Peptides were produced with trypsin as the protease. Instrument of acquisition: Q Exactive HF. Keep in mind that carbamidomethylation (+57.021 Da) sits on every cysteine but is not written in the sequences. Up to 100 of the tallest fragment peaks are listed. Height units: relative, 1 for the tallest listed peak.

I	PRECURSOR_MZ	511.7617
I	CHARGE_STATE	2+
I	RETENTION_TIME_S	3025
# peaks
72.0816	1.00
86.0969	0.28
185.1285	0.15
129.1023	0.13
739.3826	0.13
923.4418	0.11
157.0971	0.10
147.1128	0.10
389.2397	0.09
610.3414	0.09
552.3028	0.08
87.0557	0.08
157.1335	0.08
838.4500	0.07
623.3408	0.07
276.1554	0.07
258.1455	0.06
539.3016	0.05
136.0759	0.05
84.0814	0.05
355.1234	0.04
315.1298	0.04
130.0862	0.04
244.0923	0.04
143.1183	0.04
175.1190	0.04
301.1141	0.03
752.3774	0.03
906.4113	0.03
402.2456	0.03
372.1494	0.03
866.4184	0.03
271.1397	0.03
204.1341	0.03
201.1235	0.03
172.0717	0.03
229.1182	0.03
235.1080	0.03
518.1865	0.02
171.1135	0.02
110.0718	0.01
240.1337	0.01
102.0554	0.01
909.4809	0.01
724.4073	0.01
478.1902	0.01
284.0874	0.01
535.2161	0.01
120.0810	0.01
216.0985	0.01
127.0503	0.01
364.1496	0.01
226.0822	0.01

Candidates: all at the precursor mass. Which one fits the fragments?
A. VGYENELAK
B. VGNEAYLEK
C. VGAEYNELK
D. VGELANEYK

Chosen: B (VGNEAYLEK). Matching the b and y ions to the spectrum gives 4 for A, 10 for B, 5 for C and 4 for D.

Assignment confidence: almost certain
Labelled peaks:
72.0816  imm. V
84.0814  imm. K-NH3
86.0969  imm. L/I
87.0557  imm. N
102.0554  imm. E
129.1023  a2
130.0862  y1-NH3
136.0759  imm. Y
147.1128  y1
157.0971  b2
172.0717  internal GN
216.0985  internal NE-CO
226.0822  internal NE-H2O
235.1080  internal AY
244.0923  internal NE
258.1455  y2-H2O
271.1397  b3
276.1554  y2
301.1141  internal GNE
315.1298  internal NEA
364.1496  internal EAY
372.1494  internal GNEA
389.2397  y3
478.1902  internal NEAY
552.3028  y4
623.3408  y5
752.3774  y6
866.4184  y7
906.4113  y8-NH3
923.4418  y8